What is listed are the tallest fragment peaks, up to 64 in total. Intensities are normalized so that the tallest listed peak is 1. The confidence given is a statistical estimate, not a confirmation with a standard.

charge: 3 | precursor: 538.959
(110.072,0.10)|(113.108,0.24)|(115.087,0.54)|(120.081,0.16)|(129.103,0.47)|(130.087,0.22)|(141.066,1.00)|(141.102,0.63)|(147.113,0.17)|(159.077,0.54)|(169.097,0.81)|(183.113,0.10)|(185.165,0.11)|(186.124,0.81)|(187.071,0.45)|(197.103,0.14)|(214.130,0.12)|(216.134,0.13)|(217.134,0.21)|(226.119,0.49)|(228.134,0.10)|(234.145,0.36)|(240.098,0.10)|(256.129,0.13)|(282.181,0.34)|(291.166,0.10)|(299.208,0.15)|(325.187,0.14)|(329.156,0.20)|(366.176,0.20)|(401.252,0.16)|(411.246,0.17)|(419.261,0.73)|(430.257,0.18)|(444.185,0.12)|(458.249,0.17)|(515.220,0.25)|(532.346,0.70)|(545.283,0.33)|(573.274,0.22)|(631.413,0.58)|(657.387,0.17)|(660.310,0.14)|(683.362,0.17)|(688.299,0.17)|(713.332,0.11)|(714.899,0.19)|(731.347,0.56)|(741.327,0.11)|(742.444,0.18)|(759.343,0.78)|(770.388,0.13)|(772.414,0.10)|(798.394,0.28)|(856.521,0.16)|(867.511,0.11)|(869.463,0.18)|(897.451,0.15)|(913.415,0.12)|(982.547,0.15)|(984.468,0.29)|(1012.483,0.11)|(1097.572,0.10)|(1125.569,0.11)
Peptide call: ADDGRPFPQVIKSKG (99%)
Mods: none
Elemental formula: C71H115N21O22
Share of listed intensity explained: 42%
Protein: Fructose-bisphosphate aldolase A (ALDOA, P04075)
Location: 88-102
Order not shown by the fragments: G4-R5, P6-F7, P8-Q9, S13-G15
Annotated peaks: 291.166 y3 | 419.261 y4 | 532.346 y5 | 631.413 y6 | 856.521 y8 | 657.387 y12²⁺ | 714.899 y13²⁺ | 772.414 y14²⁺ | 187.071 b2 | 515.220 b5 | 759.343 b7 | 186.124 y2-H2O | 401.252 y4-H2O | 742.444 y7-NH3 | 741.327 b7-H2O | 159.077 a2 | 731.347 a7 | 325.187 int PQV | 329.156 int DGR | 444.185 int DDGR | 458.249 int GRPF | 120.081 F immonium

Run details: The sample was prepared from Homo sapiens. Conditions of this sample: strain: HUVEC (primary human umbilical vein endothelial cells); material: endothelial cells; treatment: interleukin 1-beta; extract: cytoplasmic fraction; method: Q Exactive, data-dependent acquisition, label-free. MS/MS fragmentation: HCD.